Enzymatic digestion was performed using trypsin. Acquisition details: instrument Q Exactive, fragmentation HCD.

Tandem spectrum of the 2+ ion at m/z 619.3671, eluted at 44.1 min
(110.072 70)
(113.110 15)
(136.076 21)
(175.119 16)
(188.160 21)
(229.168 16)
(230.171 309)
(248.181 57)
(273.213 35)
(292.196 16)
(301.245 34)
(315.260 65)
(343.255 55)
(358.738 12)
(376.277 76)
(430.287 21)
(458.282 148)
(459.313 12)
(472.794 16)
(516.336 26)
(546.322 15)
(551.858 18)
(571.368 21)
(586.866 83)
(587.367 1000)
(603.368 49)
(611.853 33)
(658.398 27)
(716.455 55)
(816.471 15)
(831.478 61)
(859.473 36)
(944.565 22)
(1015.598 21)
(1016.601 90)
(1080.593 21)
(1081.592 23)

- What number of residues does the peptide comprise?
  Residues: 7.

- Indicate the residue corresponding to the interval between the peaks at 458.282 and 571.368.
  The gap comes to 113.086. The residue that fits is leucine or isoleucine (L/I), residue mass 113.084.

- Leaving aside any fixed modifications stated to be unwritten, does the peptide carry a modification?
  Yes: a TMT 6/10/11-plex tag on the N-terminus, oxidation on M6 and a TMT 6/10/11-plex tag on K7.

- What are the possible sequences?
  [TMT6plex]-IDISGM[Oxidation]K[TMT6plex] (99%)

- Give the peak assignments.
  376.28,y1
343.26,b1
458.28,b2
571.37,b3
658.40,b4
459.31,y2-CH4SO
516.34,y3-CH4SO
603.37,y4-CH4SO
716.46,y5-CH4SO
831.48,y6-CH4SO
315.26,a1
430.29,a2
587.37,precursor-CH4SO++
230.17,whole tag

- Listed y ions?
  y1.

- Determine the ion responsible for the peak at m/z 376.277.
  Peak m/z 376.277 -> y1: the last residue (K), charge 1+.